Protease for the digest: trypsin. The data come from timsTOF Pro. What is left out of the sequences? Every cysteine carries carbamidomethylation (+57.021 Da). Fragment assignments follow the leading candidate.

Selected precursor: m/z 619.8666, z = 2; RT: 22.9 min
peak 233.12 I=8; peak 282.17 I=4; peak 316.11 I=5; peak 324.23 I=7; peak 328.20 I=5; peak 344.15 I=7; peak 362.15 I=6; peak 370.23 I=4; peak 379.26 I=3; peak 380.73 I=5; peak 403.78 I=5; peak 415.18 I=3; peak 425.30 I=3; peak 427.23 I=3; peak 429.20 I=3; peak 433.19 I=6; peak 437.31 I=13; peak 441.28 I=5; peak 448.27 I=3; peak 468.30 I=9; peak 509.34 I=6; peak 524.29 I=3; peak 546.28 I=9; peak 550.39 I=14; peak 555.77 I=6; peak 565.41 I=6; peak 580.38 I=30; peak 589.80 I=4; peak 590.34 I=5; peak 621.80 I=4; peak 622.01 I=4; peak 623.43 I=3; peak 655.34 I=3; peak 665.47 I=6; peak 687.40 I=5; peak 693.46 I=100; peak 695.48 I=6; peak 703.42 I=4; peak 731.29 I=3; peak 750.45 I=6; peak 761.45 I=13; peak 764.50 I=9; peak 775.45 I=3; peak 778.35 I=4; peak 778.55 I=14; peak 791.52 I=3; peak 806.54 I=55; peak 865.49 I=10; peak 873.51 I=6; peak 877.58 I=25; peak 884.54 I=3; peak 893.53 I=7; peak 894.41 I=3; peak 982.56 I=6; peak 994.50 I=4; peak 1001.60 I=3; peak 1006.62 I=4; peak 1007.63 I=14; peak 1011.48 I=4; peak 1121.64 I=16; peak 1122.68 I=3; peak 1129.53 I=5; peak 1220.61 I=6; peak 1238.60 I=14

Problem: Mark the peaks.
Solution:
y2: 233.12
internal-AED: 316.11
y3-H2O: 344.15
y3: 362.15
b8++: 403.78
y4-H2O: 415.18
internal-IAED: 429.20
y4: 433.19
internal-PLLI: 437.31
y5: 546.28
b6: 580.38
a7: 665.47
b7: 693.46
a8: 778.55
b8: 806.54
b9: 877.58
b10: 1006.62
b11: 1121.64

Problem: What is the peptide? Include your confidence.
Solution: AGKPLLIIAEDV
Est. probability: 99%

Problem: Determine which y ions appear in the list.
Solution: y2, y3, y4 and y5.

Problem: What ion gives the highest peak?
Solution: m/z 693.46 corresponds to b7, i.e. the first 7 residues (AGKPLLI), charge 1+.

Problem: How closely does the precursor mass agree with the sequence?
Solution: The error is -7.7 ppm, given a calculated m/z of 619.8714.

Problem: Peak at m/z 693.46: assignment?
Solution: The ion b7 gives the peak at m/z 693.46; it corresponds to the first 7 residues (AGKPLLI), charge 1+.